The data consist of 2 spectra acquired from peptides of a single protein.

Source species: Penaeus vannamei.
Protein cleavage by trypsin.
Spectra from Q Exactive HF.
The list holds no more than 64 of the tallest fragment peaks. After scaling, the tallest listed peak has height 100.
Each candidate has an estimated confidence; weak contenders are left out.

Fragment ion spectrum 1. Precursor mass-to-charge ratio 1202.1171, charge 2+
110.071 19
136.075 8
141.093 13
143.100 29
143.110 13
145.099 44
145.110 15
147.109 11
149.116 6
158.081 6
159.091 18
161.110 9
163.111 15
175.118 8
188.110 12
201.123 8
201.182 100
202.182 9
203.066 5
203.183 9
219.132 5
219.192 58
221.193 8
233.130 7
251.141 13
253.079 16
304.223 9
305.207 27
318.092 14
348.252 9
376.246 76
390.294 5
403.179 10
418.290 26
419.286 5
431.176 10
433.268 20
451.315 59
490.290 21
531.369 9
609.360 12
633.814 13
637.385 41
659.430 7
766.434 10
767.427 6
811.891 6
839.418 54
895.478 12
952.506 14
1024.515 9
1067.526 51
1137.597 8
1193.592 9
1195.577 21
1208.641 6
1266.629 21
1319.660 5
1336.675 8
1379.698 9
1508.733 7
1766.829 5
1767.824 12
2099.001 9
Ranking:
* (+304.21)-AGGFSDLDQALEEEWK(+304.21) [near certain, 99%]
Peak labels:
- y1, 451.315
- y2, 637.385
- y3, 766.434
- y4, 895.478
- y5, 1024.515
- y6, 1137.597
- y7, 1208.641
- b1, 376.246
- b2, 433.268
- b3, 490.290
- b6, 839.418
- b7, 952.506
- b8, 1067.526
- b9, 1195.577
- b10, 1266.629
- b11, 1379.698
- b12, 1508.733
- b14, 1766.829
- y8-NH3, 1319.660
- a1, 348.252
- precursor-NH3^2+, 1193.592
- SD internal, 203.066
- SDLD internal, 431.176
- imm. W, 159.091

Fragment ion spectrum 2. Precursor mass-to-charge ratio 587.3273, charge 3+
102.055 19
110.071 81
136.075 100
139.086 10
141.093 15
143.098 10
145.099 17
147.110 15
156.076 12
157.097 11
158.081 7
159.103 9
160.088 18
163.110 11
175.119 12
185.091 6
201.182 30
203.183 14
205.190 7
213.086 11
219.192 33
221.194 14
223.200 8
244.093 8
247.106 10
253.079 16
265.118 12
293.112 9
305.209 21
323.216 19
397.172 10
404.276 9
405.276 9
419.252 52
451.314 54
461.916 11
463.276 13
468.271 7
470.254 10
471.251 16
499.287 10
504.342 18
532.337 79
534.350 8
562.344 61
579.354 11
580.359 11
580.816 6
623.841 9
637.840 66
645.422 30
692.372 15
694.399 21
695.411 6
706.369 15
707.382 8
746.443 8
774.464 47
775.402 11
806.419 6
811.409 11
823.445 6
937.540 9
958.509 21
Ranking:
* (+304.21)-NLIEYENEK(+304.21) [near certain, 99%]
Peak labels:
- y1, 451.314
- y2, 580.359
- y3, 694.399
- y4, 823.445
- b1, 419.252
- b2, 532.337
- b3, 645.422
- b4, 774.464
- y2-H2O, 562.344
- y4-NH3, 806.419
- a2, 504.342
- imm. E, 102.055
- imm. Y, 136.075

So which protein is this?
Protein lava lamp (C7M84_006268, A0A423TFB8).